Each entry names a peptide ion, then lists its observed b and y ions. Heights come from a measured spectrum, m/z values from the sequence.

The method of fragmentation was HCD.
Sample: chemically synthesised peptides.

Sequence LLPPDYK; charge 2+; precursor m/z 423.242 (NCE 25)
147.113 2 y1
227.175 18 b2
310.158 43 y5++
425.203 2 y3
522.256 10 y4
619.309 100 y5
732.393 1 y6

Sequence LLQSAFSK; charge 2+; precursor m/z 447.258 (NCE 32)
147.113 12 y1
227.175 31 b2
234.145 45 y2
334.174 2 y6++
355.234 3 b3
381.213 36 y3
390.716 4 y7++
452.250 22 y4
539.282 71 y5
667.341 100 y6
780.425 44 y7

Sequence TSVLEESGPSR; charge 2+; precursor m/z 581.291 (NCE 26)
175.119 3 y1
189.087 24 b2
288.155 41 b3
359.204 13 y3
381.175 2 y7++
401.239 19 b4
416.225 31 y4
437.717 8 y8++
487.251 25 y9++
503.257 40 y5
530.282 10 b5
530.767 3 y10++
632.300 56 y6
659.325 5 b6
746.357 4 b7
761.342 100 y7
803.378 2 b8
874.427 94 y8
973.495 25 y9
1060.527 3 y10

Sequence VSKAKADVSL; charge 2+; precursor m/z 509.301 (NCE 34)
132.102 50 y1
187.108 32 b2
219.134 100 y2
293.190 4 b6++
315.203 5 b3
318.202 3 y3
350.703 23 b7++
386.240 30 b4
400.237 9 b8++
416.250 26 y8++
443.753 10 b9++
459.766 43 y9++
585.372 11 b6
632.361 16 y6
700.399 86 b7
703.398 61 y7
799.467 37 b8
831.493 38 y8
886.499 19 b9
918.525 40 y9

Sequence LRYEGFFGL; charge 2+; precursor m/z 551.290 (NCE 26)
132.102 27 y1
189.123 72 y2
270.192 2 b2
336.192 23 y3
383.698 4 b6++
433.256 1 b3
457.232 3 b7++
485.743 5 b8++
562.298 8 b4
619.320 8 b5
766.388 85 b6
913.457 100 b7
970.478 54 b8
988.489 2 y8

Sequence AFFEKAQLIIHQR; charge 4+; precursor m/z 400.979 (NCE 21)
175.119 2 y1
219.113 8 b2
220.622 2 y3++
277.164 3 y4++
303.178 2 y2
333.706 1 y5++
369.565 3 y9+++
390.248 1 y6++
412.579 5 y10+++
440.236 7 y3
461.602 100 y11+++
489.796 3 y8++
510.624 17 y12+++
553.320 11 y4
553.843 9 y9++
618.365 5 y10++
666.405 2 y5
691.899 1 y11++

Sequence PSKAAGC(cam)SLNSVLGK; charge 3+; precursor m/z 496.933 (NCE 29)
147.113 13 y1
157.097 5 b3++
159.113 2 y3++
185.092 4 b2
204.134 46 y2
228.134 4 b5++
256.645 2 b6++
309.184 3 y6++
313.187 8 b3
317.218 41 y3
336.660 12 b7++
365.727 4 y7++
380.176 17 b8++
384.224 3 b4
409.243 2 y8++
416.287 11 y4
436.718 6 b9++
455.261 9 b5
489.258 4 y9++
493.740 10 b10++
503.319 35 y5
512.283 7 b6
537.256 10 b11++
553.287 1 y11++
586.790 3 b12++
588.806 2 y12++
617.362 100 y6
643.332 2 b13++
652.853 9 y13++
671.843 2 b14++
672.313 10 b7
696.369 42 y14++
730.446 29 y7
759.345 25 b8
817.478 33 y8
872.429 7 b9
977.508 2 y9
1034.530 4 y10
1073.504 3 b11
1105.567 3 y11
1172.573 3 b12
1176.604 2 y12

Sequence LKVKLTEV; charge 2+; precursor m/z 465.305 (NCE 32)
118.086 45 y1
242.186 39 b2
247.129 9 y2
341.255 36 b3
348.177 9 y3
406.766 9 b7++
408.763 42 y7++
461.261 10 y4
469.350 14 b4
582.434 7 b5
589.356 41 y5
683.481 10 b6
688.424 100 y6
812.524 19 b7
816.519 31 y7

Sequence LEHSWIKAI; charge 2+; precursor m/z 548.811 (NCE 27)
132.102 49 y1
203.139 47 y2
243.134 26 b2
331.234 20 y3
380.193 23 b3
427.748 100 y7++
444.318 8 y4
447.745 12 b7++
467.225 11 b4
483.264 84 b8++
492.269 45 y8++
630.397 10 y5
653.304 30 b5
717.429 24 y6
766.388 66 b6
854.488 17 y7
894.483 18 b7
965.520 17 b8
983.531 12 y8

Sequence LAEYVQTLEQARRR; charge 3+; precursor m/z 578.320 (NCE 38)
175.119 100 y1
185.128 78 b2
314.171 24 b3
331.220 4 y2
343.712 11 y5++
408.233 4 y6++
464.775 9 y7++
477.234 3 b4
515.299 26 y8++
576.303 2 b5
579.329 53 y9++
628.863 55 y10++
701.870 42 b12++
710.394 49 y11++
774.916 48 y12++
810.434 41 y13++

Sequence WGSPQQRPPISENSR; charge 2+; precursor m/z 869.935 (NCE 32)
175.119 33 y1
244.108 7 b2
262.151 6 y2
331.140 8 b3
376.194 24 y3
505.237 6 y4
528.283 5 y9++
556.251 5 b5
592.269 8 y5
704.868 22 y12++
705.353 14 y6
748.384 8 y13++
840.411 47 b7
899.458 100 y8
1147.601 5 b10
1234.633 5 b11
1363.675 16 b12
1564.750 6 b14

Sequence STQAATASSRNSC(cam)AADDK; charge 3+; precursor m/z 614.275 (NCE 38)
147.113 38 y1
189.087 22 b2
262.140 100 y2
317.146 9 b3
377.167 33 y3
388.183 10 b4
448.204 19 y4
519.241 12 y5
562.243 5 y10++
605.759 24 y11++
641.278 28 y12++
679.272 5 y6
691.802 36 y13++
727.320 42 y14++
762.839 46 y15++
766.304 5 y7
826.868 7 y16++
877.392 1 y17++
880.346 5 y8
1036.448 1 y9
1123.480 4 y10
1210.512 9 y11
1281.549 4 y12
1382.596 3 y13
1453.634 1 y14

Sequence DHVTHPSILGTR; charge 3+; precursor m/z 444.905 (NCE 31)
175.119 14 y1
253.093 84 b2
295.638 6 b5++
333.188 45 y3
344.164 2 b6++
352.162 36 b3
372.224 49 y7++
387.680 16 b7++
440.754 11 y8++
446.272 83 y4
453.209 30 b4
491.277 4 y9++
540.812 8 y10++
559.356 69 y5
590.268 20 b5
646.388 100 y6
743.441 85 y7
880.500 3 y8

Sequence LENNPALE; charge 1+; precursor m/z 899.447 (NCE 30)
243.134 14 b2
261.145 19 y2
357.177 11 b3
429.234 100 y4
471.220 21 b4
543.277 5 y5
639.310 17 b6
752.394 8 b7